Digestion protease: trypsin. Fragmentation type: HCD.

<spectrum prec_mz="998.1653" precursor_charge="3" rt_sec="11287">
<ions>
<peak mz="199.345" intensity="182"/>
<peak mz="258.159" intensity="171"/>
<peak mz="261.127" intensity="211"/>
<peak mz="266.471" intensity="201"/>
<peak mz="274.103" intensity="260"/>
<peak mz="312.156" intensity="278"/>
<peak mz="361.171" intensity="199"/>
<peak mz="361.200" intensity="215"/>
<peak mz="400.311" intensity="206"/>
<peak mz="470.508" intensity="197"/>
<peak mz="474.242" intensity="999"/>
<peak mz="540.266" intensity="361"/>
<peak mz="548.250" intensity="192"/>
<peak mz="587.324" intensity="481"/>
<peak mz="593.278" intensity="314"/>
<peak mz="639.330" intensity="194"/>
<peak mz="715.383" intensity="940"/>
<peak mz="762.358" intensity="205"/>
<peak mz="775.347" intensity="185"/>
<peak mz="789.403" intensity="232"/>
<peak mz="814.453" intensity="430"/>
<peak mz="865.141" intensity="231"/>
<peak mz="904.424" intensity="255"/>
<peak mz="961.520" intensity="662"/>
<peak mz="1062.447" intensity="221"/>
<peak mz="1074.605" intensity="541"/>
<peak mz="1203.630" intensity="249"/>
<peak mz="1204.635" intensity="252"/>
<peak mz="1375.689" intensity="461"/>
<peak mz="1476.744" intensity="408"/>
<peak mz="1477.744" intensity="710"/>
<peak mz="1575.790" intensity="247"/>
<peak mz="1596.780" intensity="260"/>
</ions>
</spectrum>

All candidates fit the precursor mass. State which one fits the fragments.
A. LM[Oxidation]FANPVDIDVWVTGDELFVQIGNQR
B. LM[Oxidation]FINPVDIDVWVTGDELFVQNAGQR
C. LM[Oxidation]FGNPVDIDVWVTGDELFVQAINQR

A - LM[Oxidation]FANPVDIDVWVTGDELFVQIGNQR. Counting the matched b and y ions gives 12 for A, 1 for B and 1 for C.

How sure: 0.99
Interpreted peaks: y4 474.242, y6 715.383, y13 13C 1477.744, y8 961.520, y9 1074.605, y5 587.324, y12 1375.689, y7 814.453, y13 1476.744, int(PVDID) 540.266, b5 593.278, int(PVD) 312.156, int(TGD) 274.103, b8 904.424, b7 789.403, b2 261.127, int(PVDIDV) 639.330